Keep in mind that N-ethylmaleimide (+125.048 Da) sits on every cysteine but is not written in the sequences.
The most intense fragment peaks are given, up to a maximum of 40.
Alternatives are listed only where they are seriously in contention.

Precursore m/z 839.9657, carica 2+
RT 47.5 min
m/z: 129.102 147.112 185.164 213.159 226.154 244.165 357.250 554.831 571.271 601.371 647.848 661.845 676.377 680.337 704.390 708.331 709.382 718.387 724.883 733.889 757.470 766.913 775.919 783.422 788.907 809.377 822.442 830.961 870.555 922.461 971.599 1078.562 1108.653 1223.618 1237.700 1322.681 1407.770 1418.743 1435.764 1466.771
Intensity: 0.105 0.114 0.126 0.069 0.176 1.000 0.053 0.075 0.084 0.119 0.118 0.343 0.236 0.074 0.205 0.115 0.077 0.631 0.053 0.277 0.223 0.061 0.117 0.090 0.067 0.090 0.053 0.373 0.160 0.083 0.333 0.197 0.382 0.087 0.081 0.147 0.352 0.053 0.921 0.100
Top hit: LVDNEHTIRPFIPK (confidence 0.99)
Precursor mass error: -2.0 ppm | Bonds covered: 12 of 13 | Measured neutral mass: 1677.917 Da | Order not fixed by the main ion series: P10-F11
Matched peaks: y2+ 244.165; b12+ 1435.764; b12++ 718.387; y9+ 1108.653; parent-H2O++ 830.961; a12+ 1407.770; b11++ 661.845; y8+ 971.599; y12++ 733.889; y11++ 676.377; y6+ 757.470; b9+ 1078.562; y2-H2O+ 226.154; y7+ 870.555; b11+ 1322.681; a2+ 185.164; y5+ 601.371; b6+ 708.331; y1+ 147.112; y1-H2O+ 129.102; y12+ 1466.771; b7+ 809.377; y13++ 783.422; b5+ 571.271; b8+ 922.461; y10+ 1237.700; b12-H2O++ 709.382; y9++ 554.831; a6+ 680.337; b2+ 213.159; b13++ 766.913; y12-H2O++ 724.883; y3+ 357.250; b12-NH3+ 1418.743

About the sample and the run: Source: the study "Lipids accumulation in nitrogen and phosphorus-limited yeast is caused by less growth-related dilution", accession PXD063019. Organisms in this study: Yarrowia lipolytica and Rhodotorula toruloides. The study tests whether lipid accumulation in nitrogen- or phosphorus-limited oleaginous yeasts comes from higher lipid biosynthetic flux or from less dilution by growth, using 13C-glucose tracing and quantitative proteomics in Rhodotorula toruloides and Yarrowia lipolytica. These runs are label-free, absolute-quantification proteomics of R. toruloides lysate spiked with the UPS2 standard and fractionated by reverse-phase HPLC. Experimental condition: strain: IFO0880; material: cells; method: label-free data-dependent acquisition, Orbitrap Fusion Lumos. Digestion of the proteins employed trypsin. The peptide ions were fragmented by HCD.